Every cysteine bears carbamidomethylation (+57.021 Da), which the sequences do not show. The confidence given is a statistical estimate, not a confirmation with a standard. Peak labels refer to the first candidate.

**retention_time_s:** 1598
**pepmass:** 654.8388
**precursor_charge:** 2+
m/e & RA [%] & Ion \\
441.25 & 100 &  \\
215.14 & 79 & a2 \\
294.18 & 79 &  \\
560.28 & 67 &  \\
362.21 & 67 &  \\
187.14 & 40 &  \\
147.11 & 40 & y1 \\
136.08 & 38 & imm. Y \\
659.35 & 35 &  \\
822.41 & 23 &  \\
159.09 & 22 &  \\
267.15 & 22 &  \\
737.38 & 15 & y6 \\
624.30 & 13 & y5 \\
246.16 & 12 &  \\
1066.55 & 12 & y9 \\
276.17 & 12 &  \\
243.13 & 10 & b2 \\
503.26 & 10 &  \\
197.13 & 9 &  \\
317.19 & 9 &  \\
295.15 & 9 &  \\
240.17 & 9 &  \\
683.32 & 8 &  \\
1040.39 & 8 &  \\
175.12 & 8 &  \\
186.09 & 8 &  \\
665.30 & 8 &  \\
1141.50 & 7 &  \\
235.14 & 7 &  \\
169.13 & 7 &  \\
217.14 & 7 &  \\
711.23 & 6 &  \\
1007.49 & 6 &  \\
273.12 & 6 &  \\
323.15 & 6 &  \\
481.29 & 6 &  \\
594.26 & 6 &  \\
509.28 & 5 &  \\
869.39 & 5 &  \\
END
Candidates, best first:
1. LEDTIIGQYEK	strong, 90%
Mods: none
Formula: C58H93N13O21
Theoretical neutral mass: 1307.6609 Da
Explained intensity: 24%
Measured neutral mass: 1307.663 Da
Order not shown by the fragments: L1-E2, D3-I5, G7-E10
Likely co-fragmented peptide: NAHSATTWSGQYVGGAEAR [z=3] - 175.12 [y1], 186.09 [b2], 246.16 [y2], 323.15 [b3], 503.26 [y5], 560.28 [y6], 659.35 [y7], 683.32 [b7], 822.41 [y8], 869.39 [b8], 1007.49 [y10], 1141.50 [b11]

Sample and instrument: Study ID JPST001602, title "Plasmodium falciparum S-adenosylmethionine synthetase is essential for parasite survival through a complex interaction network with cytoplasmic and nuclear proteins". Experimental condition: organism: Plasmodium falciparum; strain: NF54; extract: streptavidin pull-down of biotinylated proteins; method: nanoLC-MS/MS Orbitrap Exploris 480 DDA positive mode. Digestion: trypsin. Fragmentation was done with HCD.